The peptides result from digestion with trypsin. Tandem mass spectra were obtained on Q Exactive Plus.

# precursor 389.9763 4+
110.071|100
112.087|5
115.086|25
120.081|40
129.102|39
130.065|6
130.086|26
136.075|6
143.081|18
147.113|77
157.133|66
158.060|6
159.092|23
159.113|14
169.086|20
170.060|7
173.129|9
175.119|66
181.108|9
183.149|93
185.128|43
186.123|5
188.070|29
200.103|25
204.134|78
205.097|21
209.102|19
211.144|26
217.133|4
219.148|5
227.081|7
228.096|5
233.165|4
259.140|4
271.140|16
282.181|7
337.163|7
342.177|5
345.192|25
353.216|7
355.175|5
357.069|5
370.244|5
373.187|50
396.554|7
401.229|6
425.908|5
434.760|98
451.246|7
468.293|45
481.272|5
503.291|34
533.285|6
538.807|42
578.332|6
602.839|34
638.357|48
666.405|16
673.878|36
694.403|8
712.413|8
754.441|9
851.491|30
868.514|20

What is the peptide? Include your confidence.
PLAAQAHPFRPPVR [secure, 99%]

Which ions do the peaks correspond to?
y1 +R at 175.119; y3²⁺ +PV at 186.123; y4 +P at 468.293; y7 +PFR at 868.514; y7²⁺ at 434.760; y8²⁺ +H at 503.291; y9²⁺ +A at 538.807; y10²⁺ +Q at 602.839; y11²⁺ +A at 638.357; y11³⁺ at 425.908; y12²⁺ +A at 673.878; b2 +PL at 211.144; b3 +A at 282.181; b4 +A at 353.216; b5 +Q at 481.272; b7²⁺ +AH at 345.192; y6-NH3 at 754.441; y7-NH3 at 851.491; a2 at 183.149; int. AA-CO at 115.086; int. AA at 143.081; int. LA-CO at 157.133; int. AH-CO at 181.108; int. LA at 185.128; int. AQ at 200.103; int. AH at 209.102; int. AAQ at 271.140; int. QAH at 337.163; int. AAQA at 342.177; int. PFR at 401.229; int. PFRPPV at 694.403; Imm-H at 110.071; Imm-R-NH3 at 112.087; Imm-F at 120.081